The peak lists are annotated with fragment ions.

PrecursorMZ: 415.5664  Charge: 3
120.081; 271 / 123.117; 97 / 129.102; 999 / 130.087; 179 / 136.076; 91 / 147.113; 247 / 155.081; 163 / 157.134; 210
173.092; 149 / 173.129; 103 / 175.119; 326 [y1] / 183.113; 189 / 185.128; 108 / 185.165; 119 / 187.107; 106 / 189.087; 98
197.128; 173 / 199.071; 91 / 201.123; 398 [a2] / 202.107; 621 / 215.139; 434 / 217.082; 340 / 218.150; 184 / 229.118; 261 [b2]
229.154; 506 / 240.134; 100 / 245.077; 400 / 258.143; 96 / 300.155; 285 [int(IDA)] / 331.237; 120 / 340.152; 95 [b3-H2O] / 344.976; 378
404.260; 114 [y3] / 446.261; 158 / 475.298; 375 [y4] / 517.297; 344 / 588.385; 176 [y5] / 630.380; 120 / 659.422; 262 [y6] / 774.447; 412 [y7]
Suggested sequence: IDEIDAIATKR
Match confidence: almost certain
Lower-ranked matches: none in contention
Error: +0.1 ppm; Explained intensity: 27%; Bonds covered: 7 of 10; Observed mass: 1243.677 Da; Residues the ladder does not order: I1-D2, E3-I4, T9-K10

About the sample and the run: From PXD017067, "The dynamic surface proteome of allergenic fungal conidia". Sample conditions: organism: Alternaria alternata; material: resting conidia. Digestion of the proteins employed trypsin. Measured on Q Exactive.